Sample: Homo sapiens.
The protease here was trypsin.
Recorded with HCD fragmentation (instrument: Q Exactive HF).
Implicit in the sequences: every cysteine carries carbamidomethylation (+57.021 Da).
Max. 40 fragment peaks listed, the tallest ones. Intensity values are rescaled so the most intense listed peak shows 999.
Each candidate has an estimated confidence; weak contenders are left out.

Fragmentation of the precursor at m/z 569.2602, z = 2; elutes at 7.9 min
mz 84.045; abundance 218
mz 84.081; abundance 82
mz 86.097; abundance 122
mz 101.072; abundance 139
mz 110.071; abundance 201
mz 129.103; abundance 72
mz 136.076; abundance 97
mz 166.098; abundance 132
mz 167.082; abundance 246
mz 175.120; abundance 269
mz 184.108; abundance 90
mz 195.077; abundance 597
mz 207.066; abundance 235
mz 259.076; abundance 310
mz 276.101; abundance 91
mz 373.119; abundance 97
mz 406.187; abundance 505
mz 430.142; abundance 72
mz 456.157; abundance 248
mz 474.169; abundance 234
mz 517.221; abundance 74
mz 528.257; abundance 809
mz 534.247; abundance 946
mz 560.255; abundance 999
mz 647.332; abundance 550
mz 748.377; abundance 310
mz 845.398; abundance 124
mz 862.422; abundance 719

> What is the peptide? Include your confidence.
1. QM(ox)NTLQCAR (99%)

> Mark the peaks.
84.05: imm. Q-NH3 | 86.10: imm. L/I | 101.07: a1 | 175.12: y1 | 259.08: b2-NH3 | 276.10: b2 | 373.12: b3-NH3 | 406.19: y3 | 474.17: b4-NH3 | 517.22: y4-NH3 | 534.25: y4 | 560.26: prec-H2O²⁺ | 647.33: y5 | 748.38: y6 | 845.40: y7-NH3 | 862.42: y7

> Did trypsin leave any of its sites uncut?
No missed cleavages.

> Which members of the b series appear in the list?
b2.